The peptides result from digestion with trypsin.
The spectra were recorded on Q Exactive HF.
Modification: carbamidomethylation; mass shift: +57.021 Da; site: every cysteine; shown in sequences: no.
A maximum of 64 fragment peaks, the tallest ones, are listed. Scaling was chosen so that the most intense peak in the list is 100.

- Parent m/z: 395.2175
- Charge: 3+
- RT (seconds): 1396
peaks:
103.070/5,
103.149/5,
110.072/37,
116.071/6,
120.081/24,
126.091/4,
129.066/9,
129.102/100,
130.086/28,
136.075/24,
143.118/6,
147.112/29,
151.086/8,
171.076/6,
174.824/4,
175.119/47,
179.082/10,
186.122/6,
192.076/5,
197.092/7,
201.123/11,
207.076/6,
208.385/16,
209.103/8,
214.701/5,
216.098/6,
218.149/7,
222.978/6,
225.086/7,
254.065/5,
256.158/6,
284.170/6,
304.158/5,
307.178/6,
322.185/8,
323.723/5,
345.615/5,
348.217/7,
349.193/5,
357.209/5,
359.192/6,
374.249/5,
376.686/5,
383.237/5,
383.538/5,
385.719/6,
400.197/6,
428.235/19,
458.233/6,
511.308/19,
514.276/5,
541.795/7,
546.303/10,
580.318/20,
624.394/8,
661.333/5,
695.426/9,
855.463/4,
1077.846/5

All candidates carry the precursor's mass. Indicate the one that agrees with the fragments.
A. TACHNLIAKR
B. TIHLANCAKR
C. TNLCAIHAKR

Answer: C
Matched b and y ions stand at 3 for A, 3 for B and 11 for C.

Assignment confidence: almost certain, 99%
Peaks accounted for:
- 175.119: y1
- 110.072: imm. H
- 428.235: y7++
- 511.308: y4
- 695.426: y6
- 624.394: y5
- 322.185: internal-AIH
- 348.217: y6++
- 541.795: y9++
- 256.158: y4++
- 216.098: b2
- 374.249: y3
- 855.463: y7